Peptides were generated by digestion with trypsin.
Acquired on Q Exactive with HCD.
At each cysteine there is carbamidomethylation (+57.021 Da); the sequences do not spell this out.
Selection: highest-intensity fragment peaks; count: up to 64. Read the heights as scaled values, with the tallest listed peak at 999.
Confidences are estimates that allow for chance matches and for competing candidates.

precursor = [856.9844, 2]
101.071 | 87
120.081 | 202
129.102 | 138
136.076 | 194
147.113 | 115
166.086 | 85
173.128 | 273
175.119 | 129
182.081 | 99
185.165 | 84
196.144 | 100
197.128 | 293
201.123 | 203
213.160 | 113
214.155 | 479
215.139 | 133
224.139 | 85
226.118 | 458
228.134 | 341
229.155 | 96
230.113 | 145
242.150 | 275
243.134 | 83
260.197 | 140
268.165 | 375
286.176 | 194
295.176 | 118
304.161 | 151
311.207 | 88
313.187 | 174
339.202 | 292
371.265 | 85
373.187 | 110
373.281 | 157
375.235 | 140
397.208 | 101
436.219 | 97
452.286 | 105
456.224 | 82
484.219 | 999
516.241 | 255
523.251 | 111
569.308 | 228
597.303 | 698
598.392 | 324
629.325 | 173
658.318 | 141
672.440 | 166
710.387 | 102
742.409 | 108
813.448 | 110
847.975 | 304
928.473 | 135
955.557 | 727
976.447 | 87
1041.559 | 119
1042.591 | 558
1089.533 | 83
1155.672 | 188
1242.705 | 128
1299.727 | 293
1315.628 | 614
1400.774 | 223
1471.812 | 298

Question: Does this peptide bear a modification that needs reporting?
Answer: Nope.

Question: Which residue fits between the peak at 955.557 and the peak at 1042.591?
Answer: Gap: 87.034 | Match: serine (S) | Residue mass: 87.032

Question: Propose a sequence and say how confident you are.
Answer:
1) QIATGSLSPADIAISIR (0.99)

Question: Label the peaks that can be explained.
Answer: 955.557 y(9)+, 1042.591 y(10)+, 214.155 a(2)+, 268.165 IAT-H2O internal, 847.975 precursor-H2O++, 1471.812 y(15)+, 1299.727 y(13)+, 242.150 b(2)+, 1400.774 y(14)+, 286.176 IAT internal, 1155.672 y(11)+, 313.187 b(3)+, 672.440 y(6)+, 230.113 ATG internal, 375.235 y(3)+, 175.119 y(1)+, 1242.705 y(12)+, 295.176 b(3)-H2O+, 397.208 b(4)-NH3+, 101.071 a(1)+, 224.139 b(2)-H2O+

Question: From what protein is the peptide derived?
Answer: NADH:ubiquinone reductase (non-electrogenic) (O6C86_09995, A0AAP3HDQ2), residues 357 to 373 (other genes whose proteins hold it: 5).

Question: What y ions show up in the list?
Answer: y1, y3, y6, y9, y10, y11, y12, y13, y14 and y15.